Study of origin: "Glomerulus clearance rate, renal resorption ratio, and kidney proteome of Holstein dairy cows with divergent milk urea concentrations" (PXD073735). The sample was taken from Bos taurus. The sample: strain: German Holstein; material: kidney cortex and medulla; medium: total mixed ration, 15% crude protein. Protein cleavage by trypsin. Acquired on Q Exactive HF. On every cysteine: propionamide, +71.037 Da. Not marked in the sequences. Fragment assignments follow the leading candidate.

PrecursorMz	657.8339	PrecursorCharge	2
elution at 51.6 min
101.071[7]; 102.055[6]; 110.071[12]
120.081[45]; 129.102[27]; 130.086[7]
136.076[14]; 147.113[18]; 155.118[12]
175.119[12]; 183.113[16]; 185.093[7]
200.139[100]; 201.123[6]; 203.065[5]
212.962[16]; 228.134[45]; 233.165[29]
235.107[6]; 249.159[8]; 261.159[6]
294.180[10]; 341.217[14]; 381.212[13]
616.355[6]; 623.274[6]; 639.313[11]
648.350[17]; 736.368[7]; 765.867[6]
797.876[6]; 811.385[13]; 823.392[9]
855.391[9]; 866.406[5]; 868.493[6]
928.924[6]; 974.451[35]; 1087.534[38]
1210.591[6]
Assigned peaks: y1 = 147.113, y6 = 648.350, y7 = 811.385, y8 = 974.451, y9 = 1087.534, b2 = 228.134, b3 = 341.217, y1-H2O = 129.102, y1-NH3 = 130.086, a2 = 200.139, immonium E = 102.055, immonium Y = 136.076
Peptide call: NILYM[Dioxidation]ASETIK
Match probability: 90%
Modified residues: dioxidation on M5; Formula: C57H95N13O20S; Theoretical neutral mass: 1313.6537 Da; Precursor error: -0.3 ppm; Intensity explained: 53%; Backbone bonds with an ion: 5 of 10; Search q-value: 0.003; Neutral mass: 1313.653 Da